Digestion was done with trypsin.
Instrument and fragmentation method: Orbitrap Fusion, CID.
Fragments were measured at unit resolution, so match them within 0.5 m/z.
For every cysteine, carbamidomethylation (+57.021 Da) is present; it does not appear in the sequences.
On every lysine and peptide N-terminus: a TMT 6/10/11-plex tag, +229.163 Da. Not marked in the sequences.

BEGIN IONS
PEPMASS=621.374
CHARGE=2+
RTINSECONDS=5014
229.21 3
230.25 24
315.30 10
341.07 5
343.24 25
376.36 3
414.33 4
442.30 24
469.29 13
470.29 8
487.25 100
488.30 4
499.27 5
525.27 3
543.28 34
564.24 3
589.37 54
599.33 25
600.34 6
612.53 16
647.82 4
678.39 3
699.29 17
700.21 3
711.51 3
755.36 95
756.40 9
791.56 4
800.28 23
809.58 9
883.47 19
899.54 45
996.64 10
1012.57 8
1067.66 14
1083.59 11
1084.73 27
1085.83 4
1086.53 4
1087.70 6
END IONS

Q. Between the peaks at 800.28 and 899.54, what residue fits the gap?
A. Delta = 99.26; match: valine (V) (residue mass 99.07).

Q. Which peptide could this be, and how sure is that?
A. {"LVTPDQIAR": 0.99}

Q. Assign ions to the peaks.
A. y2-NH3 at 229.21; a1 at 315.30; b1 at 343.24; a2 at 414.33; b2 at 442.30; y4-H2O at 469.29; y4 at 487.25; y4 M+1 at 488.30; b3-H2O at 525.27; b3 at 543.28; p-H2O(2+) at 612.53; y6 at 699.29; y6 M+1 at 700.21; b5 at 755.36; b5 M+1 at 756.40; y7 at 800.28; b6 at 883.47; y8 at 899.54; b7 at 996.64; b8 at 1067.66